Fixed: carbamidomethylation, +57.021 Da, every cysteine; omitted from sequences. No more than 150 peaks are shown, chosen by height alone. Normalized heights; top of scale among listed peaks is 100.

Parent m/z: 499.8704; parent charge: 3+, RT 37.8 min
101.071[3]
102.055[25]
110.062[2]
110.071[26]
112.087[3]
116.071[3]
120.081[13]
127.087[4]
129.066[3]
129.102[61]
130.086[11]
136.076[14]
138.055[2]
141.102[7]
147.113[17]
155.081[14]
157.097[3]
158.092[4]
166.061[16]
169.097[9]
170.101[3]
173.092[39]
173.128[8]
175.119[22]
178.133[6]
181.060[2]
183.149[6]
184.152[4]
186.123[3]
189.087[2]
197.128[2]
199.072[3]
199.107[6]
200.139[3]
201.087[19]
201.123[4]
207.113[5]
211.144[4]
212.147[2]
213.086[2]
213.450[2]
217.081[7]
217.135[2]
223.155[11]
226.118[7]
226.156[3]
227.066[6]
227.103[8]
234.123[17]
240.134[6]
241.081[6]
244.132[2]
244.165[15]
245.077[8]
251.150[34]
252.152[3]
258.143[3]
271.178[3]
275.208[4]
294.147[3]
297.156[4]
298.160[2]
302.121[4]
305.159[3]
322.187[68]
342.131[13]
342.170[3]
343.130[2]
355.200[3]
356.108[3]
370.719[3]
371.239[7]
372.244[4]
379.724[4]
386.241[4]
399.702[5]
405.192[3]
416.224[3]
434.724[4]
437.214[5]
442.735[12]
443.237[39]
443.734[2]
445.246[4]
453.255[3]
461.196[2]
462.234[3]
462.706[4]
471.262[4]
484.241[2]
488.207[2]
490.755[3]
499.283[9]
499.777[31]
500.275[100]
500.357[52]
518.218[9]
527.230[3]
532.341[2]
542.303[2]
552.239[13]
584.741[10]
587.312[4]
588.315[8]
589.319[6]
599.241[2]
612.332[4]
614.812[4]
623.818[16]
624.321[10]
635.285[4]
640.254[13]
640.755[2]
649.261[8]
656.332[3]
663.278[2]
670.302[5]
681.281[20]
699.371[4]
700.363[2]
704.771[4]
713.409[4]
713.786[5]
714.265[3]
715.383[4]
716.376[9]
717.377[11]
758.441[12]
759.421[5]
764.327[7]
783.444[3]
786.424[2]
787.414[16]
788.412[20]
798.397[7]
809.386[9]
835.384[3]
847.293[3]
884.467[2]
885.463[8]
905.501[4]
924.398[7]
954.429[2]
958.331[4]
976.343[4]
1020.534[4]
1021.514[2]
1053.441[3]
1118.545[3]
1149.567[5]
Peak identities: 322.187 [y2]; 173.092 [a2]; 102.055 [imm E]; 175.119 [y1]; 681.281 [y5]; 201.087 [b2]; 120.081 [imm F]; 640.254 [y10-H2O(2+)]; 552.239 [y4]; 584.741 [y9(2+)]; 518.218 [y8-H2O(2+)]; 809.386 [y6]; 649.261 [y10(2+)]; 924.398 [y7]; 437.214 [y3]; 713.786 [y11(2+)]; 158.092 [y1-NH3]; 704.771 [y11-H2O(2+)]; 462.706 [y7(2+)]; 405.192 [y6(2+)]; 527.230 [y8(2+)]; 1053.441 [y8]; 112.087 [imm R-NH3]; 305.159 [y2-NH3]; 663.278 [y5-H2O]; 640.755 [y10-H2O(2+) 13C]
Best hit: AEEDEDKEDDFR
Est. probability: 0.99
Mods: none
Precursor error: -0.6 ppm
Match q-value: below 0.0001
Order not fixed by the main ion series: none

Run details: The sample derives from Mus musculus. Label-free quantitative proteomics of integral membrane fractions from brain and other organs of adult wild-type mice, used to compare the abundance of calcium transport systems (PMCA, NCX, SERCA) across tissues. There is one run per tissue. Sample details: genotype: wild type; material: spleen; extract: integral membrane fraction (carbonate-extracted); time: adult. Proteins were digested with trypsin.